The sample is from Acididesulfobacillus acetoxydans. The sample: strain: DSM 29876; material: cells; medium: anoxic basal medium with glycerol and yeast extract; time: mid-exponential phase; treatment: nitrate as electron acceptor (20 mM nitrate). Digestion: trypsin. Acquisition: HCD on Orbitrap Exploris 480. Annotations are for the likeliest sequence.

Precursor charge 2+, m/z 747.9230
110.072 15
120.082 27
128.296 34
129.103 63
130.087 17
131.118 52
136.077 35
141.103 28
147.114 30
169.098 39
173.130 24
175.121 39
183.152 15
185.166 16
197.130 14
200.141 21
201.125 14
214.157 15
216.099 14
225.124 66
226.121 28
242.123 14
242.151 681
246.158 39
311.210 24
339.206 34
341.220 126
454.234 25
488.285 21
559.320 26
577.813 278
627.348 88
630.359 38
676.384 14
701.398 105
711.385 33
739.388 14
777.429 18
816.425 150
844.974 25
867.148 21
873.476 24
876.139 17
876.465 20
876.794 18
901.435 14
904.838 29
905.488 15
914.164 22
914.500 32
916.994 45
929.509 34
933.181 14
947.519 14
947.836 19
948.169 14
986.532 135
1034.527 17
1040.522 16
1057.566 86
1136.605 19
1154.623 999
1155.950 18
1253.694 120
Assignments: 175.121 is y(1), 246.158 is y(2), 488.285 is y(4), 559.320 is y(5), 630.359 is y(6), 701.398 is y(7), 816.425 is y(8), 929.509 is y(9), 986.532 is y(10), 1057.566 is y(11), 1154.623 is y(12), 577.813 is y(12)^2, 1253.694 is y(13), 627.348 is y(13)^2, 242.151 is b(2), 341.220 is b(3), 1136.605 is y(12)-H2O, 225.124 is b(2)-NH3, 214.157 is a(2), 141.103 is PA-CO internal, 169.098 is PA internal, 197.130 is VP internal, 226.121 is PAG internal, 339.206 is PAGI internal, 454.234 is PAGID internal
ID: IQVPAGIDAAALEAR, 0.99
Mods: none
Molecular formula: C65H111N19O21
Mass error: +7.5 ppm
Backbone bonds with an ion: 12 of 14
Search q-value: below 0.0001
Precursor neutral mass: 1493.831 Da